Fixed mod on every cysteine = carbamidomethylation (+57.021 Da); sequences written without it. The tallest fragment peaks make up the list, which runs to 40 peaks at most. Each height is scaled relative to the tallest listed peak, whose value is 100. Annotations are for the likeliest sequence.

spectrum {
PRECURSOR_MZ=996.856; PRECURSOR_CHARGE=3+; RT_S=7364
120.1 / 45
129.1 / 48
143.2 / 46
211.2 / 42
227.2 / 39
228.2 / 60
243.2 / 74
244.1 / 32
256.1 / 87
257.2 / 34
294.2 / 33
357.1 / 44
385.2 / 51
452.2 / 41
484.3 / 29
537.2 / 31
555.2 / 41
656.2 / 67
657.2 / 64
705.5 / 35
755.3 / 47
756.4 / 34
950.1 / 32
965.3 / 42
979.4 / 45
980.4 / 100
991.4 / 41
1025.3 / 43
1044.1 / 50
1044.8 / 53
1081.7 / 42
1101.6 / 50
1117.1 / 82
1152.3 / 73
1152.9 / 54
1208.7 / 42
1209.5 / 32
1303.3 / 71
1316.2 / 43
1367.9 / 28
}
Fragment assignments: 294.2 -> y2 +FK, 452.2 -> y4 +GT, 656.2 -> y6 +GF, 755.3 -> y7 +V, 1152.3 -> y22^2, 1208.7 -> y23^2 +L, 256.1 -> b3 +AAL, 385.2 -> b4 +E, 129.1 -> y1-18, 555.2 -> b6-18, 228.2 -> a3, 120.1 -> imm(F)
Proposed sequence: AALESTLAAITESLKEGDAVQLVGFGTFK and a sodium ion in place of a proton (+21.982 Da), position not fixed by the fragments - tentative, 40%
Precursor neutral mass: 2987.546 Da

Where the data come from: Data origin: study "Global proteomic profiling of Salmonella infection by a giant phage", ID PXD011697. The sample is from Salmonella phage SPN3US. Sample details: material: cells; medium: M9CA medium with glucose. The protease here was trypsin. The measurements were made on Orbitrap Fusion Lumos. Fragment tolerance: 0.5 m/z.